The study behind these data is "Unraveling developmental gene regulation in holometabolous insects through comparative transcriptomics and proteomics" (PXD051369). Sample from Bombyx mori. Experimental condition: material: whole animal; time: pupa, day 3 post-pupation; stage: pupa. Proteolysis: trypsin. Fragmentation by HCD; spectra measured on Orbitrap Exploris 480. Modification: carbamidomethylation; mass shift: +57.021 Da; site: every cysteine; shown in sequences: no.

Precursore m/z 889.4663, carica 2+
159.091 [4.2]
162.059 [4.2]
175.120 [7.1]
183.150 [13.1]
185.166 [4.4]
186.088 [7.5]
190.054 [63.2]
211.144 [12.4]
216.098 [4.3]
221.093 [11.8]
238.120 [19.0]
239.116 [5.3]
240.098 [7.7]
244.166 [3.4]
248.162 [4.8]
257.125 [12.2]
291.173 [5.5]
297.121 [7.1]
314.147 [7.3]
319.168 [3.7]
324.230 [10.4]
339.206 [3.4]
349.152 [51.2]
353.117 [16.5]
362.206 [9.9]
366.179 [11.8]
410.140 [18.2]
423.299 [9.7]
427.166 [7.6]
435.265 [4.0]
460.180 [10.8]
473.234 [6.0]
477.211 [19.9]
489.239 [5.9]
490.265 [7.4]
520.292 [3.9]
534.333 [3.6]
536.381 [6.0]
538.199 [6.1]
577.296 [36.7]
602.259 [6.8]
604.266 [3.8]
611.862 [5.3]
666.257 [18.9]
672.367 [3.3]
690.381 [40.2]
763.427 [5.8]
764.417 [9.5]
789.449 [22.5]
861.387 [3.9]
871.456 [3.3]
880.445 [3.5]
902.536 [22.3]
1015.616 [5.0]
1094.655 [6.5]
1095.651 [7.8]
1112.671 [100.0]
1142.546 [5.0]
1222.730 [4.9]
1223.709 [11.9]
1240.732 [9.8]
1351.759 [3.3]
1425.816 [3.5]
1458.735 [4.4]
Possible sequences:
1) [+42.0106]-M[+15.9949]YGQQPILVLSQNTK (prob. 99%)
PTMs: acetylation on the N-terminus and oxidation on M1; Bond coverage: 13 of 14; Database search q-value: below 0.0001; Order taken from the database: T14-K15
Assignments: y10 at 1112.67, b1 at 190.05, internal YGQ at 349.15, y6 at 690.38, y5 at 577.30, y7 at 789.45, y8 at 902.54, internal YGQQ at 477.21, b5 at 666.26, b3 at 410.14, b2 at 353.12, internal PI-28 at 183.15, internal PI at 211.14, internal QQ at 257.13, y11-17 at 1223.71, internal YG at 221.09, internal PIL at 324.23, y3 at 362.21, y11 at 1240.73, internal PILV at 423.30, y10-17 at 1095.65, internal GQ at 186.09, y4 at 490.27, internal GQQ at 314.15, b5-64 at 602.26, y10-18 at 1094.66, b4 at 538.20, internal PILVL at 536.38, y4-17 at 473.23, y11-18^2+ at 611.86, y9 at 1015.62, y11-18 at 1222.73, y2 at 248.16, internal SQ at 216.10, a1 at 162.06, y13 at 1425.82, internal QPI at 339.21, y12-17 at 1351.76, y6-18 at 672.37